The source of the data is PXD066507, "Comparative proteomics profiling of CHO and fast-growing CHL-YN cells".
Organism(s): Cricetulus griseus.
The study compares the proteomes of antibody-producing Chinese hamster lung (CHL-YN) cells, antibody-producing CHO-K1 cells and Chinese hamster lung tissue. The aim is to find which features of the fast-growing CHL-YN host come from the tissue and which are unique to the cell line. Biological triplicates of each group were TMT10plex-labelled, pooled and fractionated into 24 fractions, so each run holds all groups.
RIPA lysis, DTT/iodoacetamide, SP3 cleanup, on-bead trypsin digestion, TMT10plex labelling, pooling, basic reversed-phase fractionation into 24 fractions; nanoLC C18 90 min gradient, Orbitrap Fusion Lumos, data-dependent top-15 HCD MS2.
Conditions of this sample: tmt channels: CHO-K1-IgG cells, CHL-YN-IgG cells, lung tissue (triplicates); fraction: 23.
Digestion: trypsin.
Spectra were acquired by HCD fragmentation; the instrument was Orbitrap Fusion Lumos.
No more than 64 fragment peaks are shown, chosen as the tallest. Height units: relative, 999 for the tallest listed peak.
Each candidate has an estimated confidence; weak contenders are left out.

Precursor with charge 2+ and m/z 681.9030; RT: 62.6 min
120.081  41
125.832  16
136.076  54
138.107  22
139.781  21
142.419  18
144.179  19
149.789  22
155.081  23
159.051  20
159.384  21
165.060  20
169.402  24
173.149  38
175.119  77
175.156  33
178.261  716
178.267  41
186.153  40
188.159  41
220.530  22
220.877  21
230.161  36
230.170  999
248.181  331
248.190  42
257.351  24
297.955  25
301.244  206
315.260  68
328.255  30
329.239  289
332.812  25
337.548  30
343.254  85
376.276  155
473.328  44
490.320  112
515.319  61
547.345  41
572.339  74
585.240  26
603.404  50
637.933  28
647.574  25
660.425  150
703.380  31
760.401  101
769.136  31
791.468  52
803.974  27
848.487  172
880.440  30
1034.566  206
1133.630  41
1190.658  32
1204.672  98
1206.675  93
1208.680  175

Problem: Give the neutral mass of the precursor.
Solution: Result 1361.791 Da; calc: (m/z − 1.00728) × 2.

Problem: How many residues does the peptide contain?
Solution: Peptide length = 8 residues.

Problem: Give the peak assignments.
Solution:
376.276	y(1) +K(+229.16)
490.320	y(2) +N
603.404	y(3) +L
660.425	y(4) +G
791.468	y(5) +M
848.487	y(6) +G
1034.566	y(7) +W
329.239	b(1) +(+229.16)-V
515.319	b(2) +W
572.339	b(3) +G
703.380	b(4) +M
760.401	b(5) +G
301.244	a(1)
230.170	intact tag

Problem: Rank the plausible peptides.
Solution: (+229.16)-VWGMGLNK(+229.16)
How sure: very high